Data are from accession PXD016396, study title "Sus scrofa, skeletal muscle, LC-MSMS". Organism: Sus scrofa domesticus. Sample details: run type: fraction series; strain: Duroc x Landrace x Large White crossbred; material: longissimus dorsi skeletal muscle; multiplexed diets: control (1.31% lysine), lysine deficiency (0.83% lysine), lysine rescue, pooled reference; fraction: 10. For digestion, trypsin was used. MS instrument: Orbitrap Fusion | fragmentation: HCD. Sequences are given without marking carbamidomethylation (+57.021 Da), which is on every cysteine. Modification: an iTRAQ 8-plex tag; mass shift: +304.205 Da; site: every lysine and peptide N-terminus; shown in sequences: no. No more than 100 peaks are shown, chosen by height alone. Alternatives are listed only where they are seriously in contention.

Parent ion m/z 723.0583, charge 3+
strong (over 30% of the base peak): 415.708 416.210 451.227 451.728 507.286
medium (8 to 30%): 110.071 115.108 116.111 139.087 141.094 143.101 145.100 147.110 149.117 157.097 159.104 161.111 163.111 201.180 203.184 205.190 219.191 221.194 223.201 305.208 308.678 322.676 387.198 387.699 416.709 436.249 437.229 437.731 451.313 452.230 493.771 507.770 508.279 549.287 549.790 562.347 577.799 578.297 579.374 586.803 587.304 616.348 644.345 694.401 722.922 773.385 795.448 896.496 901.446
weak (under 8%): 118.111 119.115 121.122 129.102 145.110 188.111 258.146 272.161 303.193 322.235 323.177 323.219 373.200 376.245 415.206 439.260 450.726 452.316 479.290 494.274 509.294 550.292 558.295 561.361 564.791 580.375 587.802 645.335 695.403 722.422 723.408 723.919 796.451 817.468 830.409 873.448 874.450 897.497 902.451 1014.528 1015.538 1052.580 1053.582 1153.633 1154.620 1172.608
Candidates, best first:
1. MAHEGALTGVTTDQK (confidence 99%)
Calculated monoisotopic mass: 2166.1564 Da | Precursor error: -1.5 ppm | Matched intensity: 68% | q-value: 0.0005 | Neutral mass: 2166.153 Da
Fragment matches: 415.708 b5^2+; 451.227 b6^2+; 451.728 b6^2+ isotope; 507.286 b2; 416.210 b5^2+ isotope; 387.198 b4^2+; 451.313 y1; 322.676 b3^2+; 586.803 b9^2+; 116.111 reporter; 436.249 b1; 110.071 imm(H); 549.287 b8-H2O^2+; 115.108 reporter; 901.446 b6; 896.496 y5; 507.770 b7^2+; 562.347 y2-NH3; 579.374 y2; 644.345 b3; 577.799 b9-H2O^2+; 587.304 b9^2+ isotope; 694.401 y3; 795.448 y4; 549.790 b8-H2O^2+ isotope; 452.230 b6^2+ 2nd isotope; 578.297 b9-H2O^2+ isotope; 157.097 int. GV; 387.699 b4^2+ isotope; 773.385 b4; 416.709 b5^2+ 2nd isotope; 616.348 a3; 830.409 b5; 897.497 y5 isotope; 902.451 b6 isotope; 323.177 b3^2+ isotope; 1052.580 y7; 452.316 y1 isotope; 1014.528 b7; 873.448 a6; 1153.633 y8; 121.122 reporter; 258.146 int. TGV; 1172.608 b9; 550.292 b8-H2O^2+ 2nd isotope; 695.403 y3 isotope; 479.290 a2; 118.111 reporter; 561.361 y2-H2O; 1053.582 y7 isotope; 580.375 y2 isotope; 558.295 b8^2+; 796.451 y4 isotope; 587.802 b9^2+ 2nd isotope; 1015.538 b7 isotope; 119.115 reporter; 272.161 int. LTG; 129.102 int. GV-CO; 874.450 a6 isotope